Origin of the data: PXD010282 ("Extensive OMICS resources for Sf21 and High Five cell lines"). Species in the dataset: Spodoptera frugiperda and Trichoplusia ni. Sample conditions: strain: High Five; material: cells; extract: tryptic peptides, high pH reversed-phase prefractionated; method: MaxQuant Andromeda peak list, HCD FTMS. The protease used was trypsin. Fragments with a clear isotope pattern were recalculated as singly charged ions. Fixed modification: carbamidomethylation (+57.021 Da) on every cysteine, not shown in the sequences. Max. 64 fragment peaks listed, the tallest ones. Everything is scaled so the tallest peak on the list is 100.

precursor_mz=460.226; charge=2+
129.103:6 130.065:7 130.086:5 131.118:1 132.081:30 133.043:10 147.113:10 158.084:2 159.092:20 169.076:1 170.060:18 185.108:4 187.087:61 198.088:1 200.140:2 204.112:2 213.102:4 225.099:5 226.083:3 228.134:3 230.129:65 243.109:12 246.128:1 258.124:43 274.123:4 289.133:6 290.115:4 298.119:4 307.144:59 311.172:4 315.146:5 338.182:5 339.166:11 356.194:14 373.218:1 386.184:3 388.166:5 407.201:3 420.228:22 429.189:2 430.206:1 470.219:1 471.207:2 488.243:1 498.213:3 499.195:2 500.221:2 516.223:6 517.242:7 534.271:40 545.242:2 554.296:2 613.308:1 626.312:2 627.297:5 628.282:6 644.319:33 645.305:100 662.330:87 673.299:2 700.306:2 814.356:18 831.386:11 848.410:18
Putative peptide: AWQNLCK [confident]
Modifications: only the fixed ones
Elemental formula: C40H62N12O11S
Theoretical neutral mass: 918.4382 Da
Share of listed intensity explained: 70%
Bonds covered: 6 of 6
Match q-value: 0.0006
Neutral mass: 918.437 Da
Order not fixed by the main ion series: none
Assignments: 129.103: y1-H2O; 130.086: y1-NH3; 133.043: C(cam) immonium; 147.113: y1; 159.092: W immonium; 200.140: NL-CO internal; 228.134: NL internal; 230.129: a2; 243.109: QN internal; 246.128: LC-CO internal; 258.124: b2; 274.123: LC internal; 289.133: y2-H2O; 290.115: y2-NH3; 307.144: y2; 315.146: WQ internal; 356.194: QNL internal; 386.184: b3; 388.166: NLC internal; 420.228: y3; 429.189: WQN internal; 500.221: b4; 516.223: QNLC internal; 517.242: y4-NH3; 534.271: y4; 613.308: b5; 645.305: y5-NH3; 662.330: y5; 831.386: y6-NH3; 848.410: y6